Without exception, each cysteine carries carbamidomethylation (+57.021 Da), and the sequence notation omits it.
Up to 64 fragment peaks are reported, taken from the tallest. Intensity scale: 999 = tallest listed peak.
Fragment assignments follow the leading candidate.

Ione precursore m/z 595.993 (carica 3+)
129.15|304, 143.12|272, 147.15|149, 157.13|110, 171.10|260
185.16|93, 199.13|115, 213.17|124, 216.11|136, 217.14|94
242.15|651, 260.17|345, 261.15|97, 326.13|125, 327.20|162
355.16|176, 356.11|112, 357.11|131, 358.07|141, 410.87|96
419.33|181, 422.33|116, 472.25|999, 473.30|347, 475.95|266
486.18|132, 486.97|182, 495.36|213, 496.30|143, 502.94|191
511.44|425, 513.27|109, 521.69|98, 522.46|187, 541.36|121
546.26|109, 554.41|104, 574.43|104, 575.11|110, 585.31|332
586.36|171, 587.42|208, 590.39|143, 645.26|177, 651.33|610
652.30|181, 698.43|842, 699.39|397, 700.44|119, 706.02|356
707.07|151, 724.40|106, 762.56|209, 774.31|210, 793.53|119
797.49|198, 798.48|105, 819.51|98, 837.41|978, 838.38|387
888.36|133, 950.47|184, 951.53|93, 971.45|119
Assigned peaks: 147.15 y1 +K, 260.17 y2 +I, 472.25 y4 +PD, 585.31 y5 +I, 698.43 y6 +I, 797.49 y7 +V, 216.11 b2 +SK, 546.26 b5 +SEN, 645.26 b6 +V, 774.31 b7 +E, 888.36 b8 +N, 495.36 b9(2+) +T, 129.15 y1-18, 242.15 y2-18, 199.13 b2-17, 971.45 b9-18, 486.18 b9-18(2+), 473.30 y4 isotope, 586.36 y5 isotope, 699.39 y6 isotope, 798.48 y7 isotope
Top hit: SKSENVENTVIIPDIK
Assignment confidence: confident
PTMs: none
Formula: C77H132N20O28
Share of listed intensity explained: 43%
Bonds covered: 11 of 15
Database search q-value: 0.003
Precursor neutral mass: 1784.957 Da

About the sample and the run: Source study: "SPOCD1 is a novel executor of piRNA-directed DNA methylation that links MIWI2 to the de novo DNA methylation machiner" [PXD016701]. The sample was obtained from Mus musculus. The sample: material: foetal testis; time: embryonic day 16.5; genotype: wild type; treatment: benzonase; extract: anti-HA immunoprecipitation. Proteins were subjected to digestion with trypsin. The peptide ions were fragmented by HCD; the mass spectrometer was Orbitrap Fusion Lumos. Low-resolution MS/MS; allow 0.5 m/z on fragment masses.